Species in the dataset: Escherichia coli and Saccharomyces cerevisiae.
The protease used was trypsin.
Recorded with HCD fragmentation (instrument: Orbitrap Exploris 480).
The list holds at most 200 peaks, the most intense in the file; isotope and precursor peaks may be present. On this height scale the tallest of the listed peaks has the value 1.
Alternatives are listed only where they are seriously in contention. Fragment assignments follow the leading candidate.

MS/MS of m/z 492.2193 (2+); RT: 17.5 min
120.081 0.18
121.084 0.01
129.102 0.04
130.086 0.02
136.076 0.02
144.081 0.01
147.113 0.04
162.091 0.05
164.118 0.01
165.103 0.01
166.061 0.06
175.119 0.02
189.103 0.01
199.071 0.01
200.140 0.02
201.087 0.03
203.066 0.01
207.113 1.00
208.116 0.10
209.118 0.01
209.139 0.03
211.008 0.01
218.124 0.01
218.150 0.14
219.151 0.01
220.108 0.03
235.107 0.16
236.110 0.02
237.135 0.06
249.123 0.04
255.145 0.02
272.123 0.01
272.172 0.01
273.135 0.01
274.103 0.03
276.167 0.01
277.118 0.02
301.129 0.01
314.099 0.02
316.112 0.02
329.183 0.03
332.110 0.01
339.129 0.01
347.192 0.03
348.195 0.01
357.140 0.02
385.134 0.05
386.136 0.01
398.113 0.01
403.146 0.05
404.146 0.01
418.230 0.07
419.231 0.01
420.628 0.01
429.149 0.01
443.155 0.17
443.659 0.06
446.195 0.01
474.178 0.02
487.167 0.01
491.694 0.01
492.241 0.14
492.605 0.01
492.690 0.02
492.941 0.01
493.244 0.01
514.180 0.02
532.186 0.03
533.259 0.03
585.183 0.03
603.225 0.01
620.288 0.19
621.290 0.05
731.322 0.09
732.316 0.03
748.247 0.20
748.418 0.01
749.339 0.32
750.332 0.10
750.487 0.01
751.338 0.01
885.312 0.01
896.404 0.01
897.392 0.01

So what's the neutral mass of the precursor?
The m/z less the proton mass (1.00728), all multiplied by 2, is 982.424 Da.

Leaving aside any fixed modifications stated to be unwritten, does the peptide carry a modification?
No, none to report.

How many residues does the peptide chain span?
Its length is 9 residues.

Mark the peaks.
147.113 -> y1, 218.150 -> y2, 347.192 -> y3, 418.230 -> y4, 533.259 -> y5, 620.288 -> y6, 896.404 -> y8, 235.107 -> b2, 129.102 -> y1-H2O, 130.086 -> y1-NH3, 200.140 -> y2-H2O, 329.183 -> y3-H2O, 731.322 -> y7-H2O, 207.113 -> a2, 201.087 -> internal AE, 203.066 -> internal SD, 249.123 -> internal FE-CO, 272.123 -> internal AEA, 274.103 -> internal SDA, 277.118 -> internal FE, 314.099 -> internal ESD-H2O, 316.112 -> internal DAE, 332.110 -> internal ESD, 403.146 -> internal ESDA, 120.081 -> immonium F, 121.084 -> immonium F iso1, 208.116 -> a2 iso1, 209.118 -> a2 iso2, 219.151 -> y2 iso1, 236.110 -> b2 iso1, 348.195 -> y3 iso1, 404.146 -> internal ESDA iso1, 419.231 -> y4 iso1, 621.290 -> y6 iso1

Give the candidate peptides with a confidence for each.
SFESDAEAK
Posterior probability: 99%

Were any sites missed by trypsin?
Missed sites: 0.

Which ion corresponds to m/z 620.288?
m/z 620.288 = y6; the last 6 residues (SDAEAK), charge 1+.

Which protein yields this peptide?
Uncharacterized N-acetyltransferase YhbS (yhbS, P63419, Escherichia coli), residues 21 to 29.

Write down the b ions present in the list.
b2.